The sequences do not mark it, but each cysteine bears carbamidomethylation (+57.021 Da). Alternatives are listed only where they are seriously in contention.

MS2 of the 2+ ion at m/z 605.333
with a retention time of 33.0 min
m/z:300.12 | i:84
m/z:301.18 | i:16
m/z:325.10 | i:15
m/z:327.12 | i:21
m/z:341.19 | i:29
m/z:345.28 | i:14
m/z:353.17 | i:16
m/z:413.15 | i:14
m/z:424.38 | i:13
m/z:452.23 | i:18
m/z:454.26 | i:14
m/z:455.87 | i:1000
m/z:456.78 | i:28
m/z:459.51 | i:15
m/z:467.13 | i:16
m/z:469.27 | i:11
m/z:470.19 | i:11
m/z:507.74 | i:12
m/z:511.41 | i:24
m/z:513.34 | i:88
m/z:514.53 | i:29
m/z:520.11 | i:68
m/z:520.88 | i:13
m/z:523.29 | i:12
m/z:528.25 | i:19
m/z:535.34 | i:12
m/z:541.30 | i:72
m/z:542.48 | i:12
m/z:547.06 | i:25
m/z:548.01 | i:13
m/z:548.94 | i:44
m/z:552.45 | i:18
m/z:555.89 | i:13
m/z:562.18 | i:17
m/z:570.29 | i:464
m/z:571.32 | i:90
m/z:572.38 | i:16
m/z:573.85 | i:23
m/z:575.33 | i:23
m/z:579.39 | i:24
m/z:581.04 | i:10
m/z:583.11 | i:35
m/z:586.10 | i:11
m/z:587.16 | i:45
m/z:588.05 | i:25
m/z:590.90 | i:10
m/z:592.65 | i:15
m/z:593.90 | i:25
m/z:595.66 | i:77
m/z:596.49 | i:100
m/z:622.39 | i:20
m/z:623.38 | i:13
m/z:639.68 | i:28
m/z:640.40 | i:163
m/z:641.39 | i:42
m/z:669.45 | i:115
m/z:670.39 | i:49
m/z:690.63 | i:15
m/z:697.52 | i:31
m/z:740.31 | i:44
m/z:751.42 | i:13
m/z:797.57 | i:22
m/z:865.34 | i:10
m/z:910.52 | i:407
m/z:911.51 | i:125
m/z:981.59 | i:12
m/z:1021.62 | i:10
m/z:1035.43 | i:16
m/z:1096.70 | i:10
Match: VSEPGLGAPGGLR
Assignment confidence: 0.95
Formula: C52H88N16O17
Measured neutral mass: 1208.651 Da
Order not fixed by the main ion series: V1-P4, A8-R13
Fragment annotation: y3-H2O = 327.12; y6 = 570.29; y6 isotope = 571.32; b6 = 583.11; prec-H2O++ = 596.49; b7 = 640.40; b7 isotope = 641.39; y8 = 740.31; y9 = 797.57

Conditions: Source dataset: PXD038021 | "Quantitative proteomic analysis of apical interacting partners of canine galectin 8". Organism of origin: Canis lupus familiaris. Experimental condition: treatment: GST-galectin 8 pull-down; extract: apical biotinylation and two-step affinity purification. The proteins were cleaved with trypsin. The spectra come from LTQ Orbitrap Elite, and fragmentation was by CID. Low-resolution MS/MS; allow 0.5 m/z on fragment masses.